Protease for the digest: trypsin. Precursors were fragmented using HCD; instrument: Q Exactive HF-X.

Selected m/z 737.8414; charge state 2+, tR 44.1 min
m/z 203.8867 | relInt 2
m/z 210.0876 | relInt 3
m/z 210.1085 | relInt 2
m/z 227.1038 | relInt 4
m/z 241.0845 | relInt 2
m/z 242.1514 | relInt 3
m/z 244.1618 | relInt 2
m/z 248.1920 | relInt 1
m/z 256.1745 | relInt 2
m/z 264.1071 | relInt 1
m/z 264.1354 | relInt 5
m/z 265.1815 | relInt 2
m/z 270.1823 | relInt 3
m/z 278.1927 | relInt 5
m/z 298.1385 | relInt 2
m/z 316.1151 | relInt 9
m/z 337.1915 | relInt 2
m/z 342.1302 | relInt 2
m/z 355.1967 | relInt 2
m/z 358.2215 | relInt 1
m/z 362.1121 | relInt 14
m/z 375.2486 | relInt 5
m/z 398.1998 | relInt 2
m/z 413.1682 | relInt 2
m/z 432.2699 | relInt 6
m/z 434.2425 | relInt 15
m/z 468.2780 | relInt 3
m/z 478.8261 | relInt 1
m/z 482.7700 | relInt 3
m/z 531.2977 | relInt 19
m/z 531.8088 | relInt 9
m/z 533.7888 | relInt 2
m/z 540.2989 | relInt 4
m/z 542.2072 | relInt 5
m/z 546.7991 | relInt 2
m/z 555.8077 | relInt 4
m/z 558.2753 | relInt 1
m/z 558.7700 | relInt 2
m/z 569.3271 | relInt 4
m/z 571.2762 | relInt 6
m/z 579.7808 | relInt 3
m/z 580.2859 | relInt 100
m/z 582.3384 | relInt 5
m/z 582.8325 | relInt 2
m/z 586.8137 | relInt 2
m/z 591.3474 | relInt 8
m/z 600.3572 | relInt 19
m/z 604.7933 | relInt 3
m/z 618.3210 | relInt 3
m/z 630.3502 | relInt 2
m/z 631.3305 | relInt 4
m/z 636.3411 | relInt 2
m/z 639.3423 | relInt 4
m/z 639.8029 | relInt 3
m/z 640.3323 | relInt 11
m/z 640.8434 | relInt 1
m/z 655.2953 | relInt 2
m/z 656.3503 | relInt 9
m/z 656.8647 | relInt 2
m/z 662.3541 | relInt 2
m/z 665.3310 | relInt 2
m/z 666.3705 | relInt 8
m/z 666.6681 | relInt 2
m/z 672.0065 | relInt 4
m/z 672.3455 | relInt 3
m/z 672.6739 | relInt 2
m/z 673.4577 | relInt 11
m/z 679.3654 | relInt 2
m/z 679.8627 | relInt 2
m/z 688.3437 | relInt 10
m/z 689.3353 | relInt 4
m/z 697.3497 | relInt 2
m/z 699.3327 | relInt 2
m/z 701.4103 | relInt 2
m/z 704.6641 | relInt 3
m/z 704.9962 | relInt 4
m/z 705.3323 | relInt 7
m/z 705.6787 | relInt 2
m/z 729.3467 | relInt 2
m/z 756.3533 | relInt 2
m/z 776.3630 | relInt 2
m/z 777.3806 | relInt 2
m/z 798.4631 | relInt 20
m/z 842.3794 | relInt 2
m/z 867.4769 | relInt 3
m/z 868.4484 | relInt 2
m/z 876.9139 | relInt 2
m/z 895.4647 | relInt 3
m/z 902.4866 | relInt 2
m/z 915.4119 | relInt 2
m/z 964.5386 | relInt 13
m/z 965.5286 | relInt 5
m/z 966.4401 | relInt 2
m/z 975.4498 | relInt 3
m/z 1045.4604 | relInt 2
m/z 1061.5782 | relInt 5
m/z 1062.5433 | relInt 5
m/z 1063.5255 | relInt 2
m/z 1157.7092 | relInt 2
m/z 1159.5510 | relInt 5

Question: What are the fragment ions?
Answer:
mz,ion
580.2859,y11^2
798.4631,y8
600.3572,y6
531.2977,y11-H3PO4^2
434.2425,y9-H3PO4^2
362.1121,int(PPS[Phospho])
964.5386,y10-H3PO4
316.1151,b3
571.2762,y11-H2O^2
432.2699,y4
375.2486,y3
1159.5510,y11
278.1927,y2
1061.5782,y11-H3PO4
227.1038,int(EP)
631.3305,y13-H3PO4^2
482.7700,y10-H3PO4^2
867.4769,y9-H3PO4
413.1682,b4
701.4103,y7
298.1385,int(AEP)
358.2215,y3-NH3

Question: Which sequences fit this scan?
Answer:
* DAEPPS[Phospho]PTPAGPPR[Label:13C(6)] (high)